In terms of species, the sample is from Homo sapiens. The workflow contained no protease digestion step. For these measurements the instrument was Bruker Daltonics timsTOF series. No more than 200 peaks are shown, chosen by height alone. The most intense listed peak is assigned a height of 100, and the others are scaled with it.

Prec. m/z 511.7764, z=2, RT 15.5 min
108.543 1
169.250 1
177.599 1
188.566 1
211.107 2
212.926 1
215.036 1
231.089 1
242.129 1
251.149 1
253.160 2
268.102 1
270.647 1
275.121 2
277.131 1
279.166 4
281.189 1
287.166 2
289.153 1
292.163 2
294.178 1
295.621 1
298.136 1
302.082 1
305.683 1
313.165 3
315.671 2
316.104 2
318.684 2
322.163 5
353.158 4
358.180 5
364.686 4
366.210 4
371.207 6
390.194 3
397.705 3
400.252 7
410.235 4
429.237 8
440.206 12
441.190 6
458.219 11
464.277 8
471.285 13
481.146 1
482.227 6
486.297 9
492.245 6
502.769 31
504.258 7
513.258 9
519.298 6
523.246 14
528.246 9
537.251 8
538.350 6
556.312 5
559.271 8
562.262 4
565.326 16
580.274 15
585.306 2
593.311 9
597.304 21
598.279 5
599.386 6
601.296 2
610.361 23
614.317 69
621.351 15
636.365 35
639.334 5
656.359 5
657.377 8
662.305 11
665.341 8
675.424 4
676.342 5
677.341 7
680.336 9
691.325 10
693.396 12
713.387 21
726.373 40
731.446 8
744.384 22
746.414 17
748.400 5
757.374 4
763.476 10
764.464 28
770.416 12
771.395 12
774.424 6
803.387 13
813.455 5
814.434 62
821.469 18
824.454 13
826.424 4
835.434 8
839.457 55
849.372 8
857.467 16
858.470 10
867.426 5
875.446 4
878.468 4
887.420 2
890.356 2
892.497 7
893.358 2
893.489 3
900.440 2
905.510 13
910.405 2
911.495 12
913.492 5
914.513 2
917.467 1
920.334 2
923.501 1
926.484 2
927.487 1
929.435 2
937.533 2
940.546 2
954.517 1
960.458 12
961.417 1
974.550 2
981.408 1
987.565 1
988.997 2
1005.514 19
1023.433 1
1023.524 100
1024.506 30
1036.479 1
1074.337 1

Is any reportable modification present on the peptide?
No, none to report.

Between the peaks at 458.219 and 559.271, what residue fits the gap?
That is a gap of 101.052, so it matches threonine (T) (residue mass 101.048).

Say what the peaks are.
* 231.089 = a2
* 279.166 = y2
* 287.166 = internal-TGK
* 318.684 = y6(2+)
* 400.252 = internal-TGKL
* 429.237 = b8(2+)
* 440.206 = b4-H2O
* 441.190 = b4-NH3
* 458.219 = b4
* 464.277 = y4
* 502.769 = parent-H2O(2+)
* 559.271 = b5
* 565.326 = y5
* 598.279 = b6-H2O
* 636.365 = y6
* 726.373 = b7-H2O
* 744.384 = b7
* 764.464 = y7
* 839.457 = b8-H2O
* 857.467 = b8
* 858.470 = b8 M+1
* 893.489 = y8

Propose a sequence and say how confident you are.
#1 EEKATGKLF [99%]

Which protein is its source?
Calcium/calmodulin-dependent protein kinase type 1D (CAMK1D, Q8IU85), residues 41 to 49.

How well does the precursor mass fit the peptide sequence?
We calculate m/z 511.7795, so the error is -6.0 ppm.

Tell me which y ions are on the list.
y2, y4, y5, y6, y7 and y8.

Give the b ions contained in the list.
b4, b5, b7 and b8.